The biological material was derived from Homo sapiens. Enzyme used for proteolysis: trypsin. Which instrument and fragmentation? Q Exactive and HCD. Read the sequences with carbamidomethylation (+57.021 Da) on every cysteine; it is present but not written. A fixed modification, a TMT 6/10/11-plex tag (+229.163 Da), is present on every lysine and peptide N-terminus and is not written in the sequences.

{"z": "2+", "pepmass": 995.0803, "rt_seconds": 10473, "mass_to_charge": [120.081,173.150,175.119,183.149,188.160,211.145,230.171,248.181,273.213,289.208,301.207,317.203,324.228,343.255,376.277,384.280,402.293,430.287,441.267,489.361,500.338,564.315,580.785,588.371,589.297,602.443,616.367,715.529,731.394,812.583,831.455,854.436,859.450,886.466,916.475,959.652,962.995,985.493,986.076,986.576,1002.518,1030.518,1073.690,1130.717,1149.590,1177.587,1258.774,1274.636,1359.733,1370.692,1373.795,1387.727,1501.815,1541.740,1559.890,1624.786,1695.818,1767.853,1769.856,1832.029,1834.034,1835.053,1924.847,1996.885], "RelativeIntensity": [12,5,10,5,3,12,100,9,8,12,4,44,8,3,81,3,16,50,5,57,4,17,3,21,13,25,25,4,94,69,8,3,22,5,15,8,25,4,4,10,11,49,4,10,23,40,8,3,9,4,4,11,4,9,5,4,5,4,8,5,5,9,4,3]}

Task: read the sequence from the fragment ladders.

Precursor m/z = 995.0803, charge = 2+, neutral mass = 1988.146 Da.

y series read C-terminus first; origin at water plus a proton (19.018):
y1 376.277: +357.259 = K(+229.16)
y2 489.361: +113.084 = L/I
y3 602.443: +113.082 = L/I
y4 715.529: +113.086 = L/I
y5 812.583: +97.054 = P
y6 959.652: +147.069 = F
y7 1073.690: +114.038 = N
y8 1130.717: +57.027 = G
y9 1258.774: +128.057 = Q
y10 1373.795: +115.021 = D
y11 1559.890: +186.095 = W
Last y ion to MH+: 429.26 = maybe L/I + S, or T + V, after taking off the terminal +229.16; order not shown

Reading from the N-terminal end, the b series starts at a proton (1.007):
b1 317.203: +316.196 = S with the terminal +229.16
b2 430.287: +113.084 = L/I
b3 616.367: +186.080 = W
b4 731.394: +115.027 = D
b5 859.450: +128.056 = Q
b6 916.475: +57.025 = G
b7 1030.518: +114.043 = N
b8 1177.587: +147.069 = F
b9 1274.636: +97.049 = P
b10 1387.727: +113.091 = L/I
Delta mass, final b ion to full peptide (MH+ minus water): 583.42 = an unassigned stretch

The peptide that matches is SLWDQGNFPLIIK, with a calculated mass of 1988.150 Da. Caveat: nothing in these steps tells L from I.

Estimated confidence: very strong
Peak identities: cleaved tag (230.171), b4 (731.394), y1 (376.277), y5 (812.583), y2 (489.361), b2 (430.287), b7 (1030.518), b1 (317.203), b8 (1177.587), b3 (616.367), y3 (602.443), a8 (1149.590), b5 (859.450), a3 (588.371), a2 (402.293), b6 (916.475), a1 (289.208), imm F (120.081), int(PL) (211.145), b10 (1387.727), a7 (1002.518), y8 (1130.717), p-NH3^2 (986.576), a10 (1359.733), y9 (1258.774), y6 (959.652), int(PLI) (324.228), a5 (831.455), y11 (1559.890), int(PL-CO) (183.149), y4 (715.529), y7 (1073.690), y10 (1373.795), b10-NH3 (1370.692), p-H2O^2 (986.076), b9 (1274.636)